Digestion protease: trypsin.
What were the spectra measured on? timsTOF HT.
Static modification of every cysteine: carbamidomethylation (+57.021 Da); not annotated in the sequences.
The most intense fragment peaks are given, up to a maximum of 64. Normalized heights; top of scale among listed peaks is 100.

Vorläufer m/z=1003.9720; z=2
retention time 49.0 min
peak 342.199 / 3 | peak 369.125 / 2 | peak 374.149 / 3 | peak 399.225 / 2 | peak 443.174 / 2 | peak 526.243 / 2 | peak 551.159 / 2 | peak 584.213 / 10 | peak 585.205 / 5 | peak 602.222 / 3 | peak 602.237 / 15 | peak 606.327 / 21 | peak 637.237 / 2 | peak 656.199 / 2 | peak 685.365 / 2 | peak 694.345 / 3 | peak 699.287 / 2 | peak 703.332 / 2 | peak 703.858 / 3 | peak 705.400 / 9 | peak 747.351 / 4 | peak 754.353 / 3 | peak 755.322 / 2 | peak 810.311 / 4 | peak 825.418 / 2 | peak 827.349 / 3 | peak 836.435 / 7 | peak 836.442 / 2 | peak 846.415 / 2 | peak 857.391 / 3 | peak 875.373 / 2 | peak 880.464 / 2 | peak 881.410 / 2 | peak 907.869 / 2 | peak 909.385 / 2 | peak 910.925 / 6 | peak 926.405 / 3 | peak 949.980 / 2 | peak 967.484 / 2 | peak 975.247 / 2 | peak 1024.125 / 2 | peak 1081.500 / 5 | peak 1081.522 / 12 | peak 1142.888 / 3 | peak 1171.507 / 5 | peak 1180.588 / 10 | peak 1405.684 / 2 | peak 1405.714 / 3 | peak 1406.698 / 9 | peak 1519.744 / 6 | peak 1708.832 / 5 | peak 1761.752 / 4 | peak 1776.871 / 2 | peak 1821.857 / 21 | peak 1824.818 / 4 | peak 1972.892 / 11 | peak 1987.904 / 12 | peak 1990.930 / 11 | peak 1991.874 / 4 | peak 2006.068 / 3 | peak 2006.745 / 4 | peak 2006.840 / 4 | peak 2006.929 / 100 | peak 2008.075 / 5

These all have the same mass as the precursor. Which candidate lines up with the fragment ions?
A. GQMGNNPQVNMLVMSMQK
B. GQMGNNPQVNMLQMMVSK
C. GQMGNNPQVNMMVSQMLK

GQMGNNPQVNMMVSQMLK, listed as C. How many b and y ions does each candidate match? 13 for A, 13 for B and 15 for C.

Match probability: 99%
Assignments: 374.149 is b4, 585.205 is b6-NH3, 602.237 is b6, 606.327 is y5, 694.345 is y12-H2O++, 699.287 is b7, 705.400 is y6, 810.311 is b8-NH3, 827.349 is b8, 836.435 is y7, 909.385 is b9-NH3, 926.405 is b9, 967.484 is y8, 1081.522 is y9, 1171.507 is b11, 1180.588 is y10, 1405.714 is y12, 1519.744 is y13, 1821.857 is y16, 2006.929 is prec